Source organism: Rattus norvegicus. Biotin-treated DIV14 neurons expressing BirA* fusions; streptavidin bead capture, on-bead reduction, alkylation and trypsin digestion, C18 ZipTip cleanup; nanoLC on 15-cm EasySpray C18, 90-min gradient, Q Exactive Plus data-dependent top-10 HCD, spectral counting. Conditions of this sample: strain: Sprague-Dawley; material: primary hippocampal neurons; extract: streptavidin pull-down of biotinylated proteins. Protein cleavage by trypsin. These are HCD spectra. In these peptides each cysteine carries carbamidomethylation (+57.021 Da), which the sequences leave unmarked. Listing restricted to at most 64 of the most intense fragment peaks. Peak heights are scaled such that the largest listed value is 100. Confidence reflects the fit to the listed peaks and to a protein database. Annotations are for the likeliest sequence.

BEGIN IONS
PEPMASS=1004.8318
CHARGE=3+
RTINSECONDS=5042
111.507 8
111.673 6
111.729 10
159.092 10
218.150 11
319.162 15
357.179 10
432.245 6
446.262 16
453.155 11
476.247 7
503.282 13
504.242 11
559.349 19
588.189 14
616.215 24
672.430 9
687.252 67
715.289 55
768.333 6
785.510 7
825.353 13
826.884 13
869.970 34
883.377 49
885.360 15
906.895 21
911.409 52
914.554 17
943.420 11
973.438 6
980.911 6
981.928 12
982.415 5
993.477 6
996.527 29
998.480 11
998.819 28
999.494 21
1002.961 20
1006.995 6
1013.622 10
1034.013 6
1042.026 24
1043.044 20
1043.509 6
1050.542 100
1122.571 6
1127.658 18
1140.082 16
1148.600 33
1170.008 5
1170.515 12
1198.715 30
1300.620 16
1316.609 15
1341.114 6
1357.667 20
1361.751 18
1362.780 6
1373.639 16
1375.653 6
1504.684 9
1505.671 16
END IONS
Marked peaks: 218.150 -> y2 +AK; 446.262 -> y4 +DI; 559.349 -> y5 +L; 672.430 -> y6 +I; 785.510 -> y7 +L; 914.554 -> y8 +E; 1013.622 -> y9 +V; 1127.658 -> y10 +N; 1198.715 -> y11 +A; 1361.751 -> y12 +Y; 1050.542 -> y20++; 1148.600 -> y22++ +PV; 943.420 -> b18++; 1042.026 -> y20-NH3++; 1140.082 -> y22-NH3++; 998.819 -> precursor-H2O+++
Candidates:
  MADHYVPVPGGANNNNYANVELILDIAK (confidence 90%)
Elemental formula: C133H206N36O42S; Explained intensity: 33%; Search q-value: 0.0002; Protein match: Acetyl-CoA carboxylase 1 (Acaca, P11497); Protein's organism: Rattus norvegicus; Neutral mass: 3011.474 Da; Residues the ladder does not order: M1-V6, P7-V8, P9-N16, D25-I26, A27-K28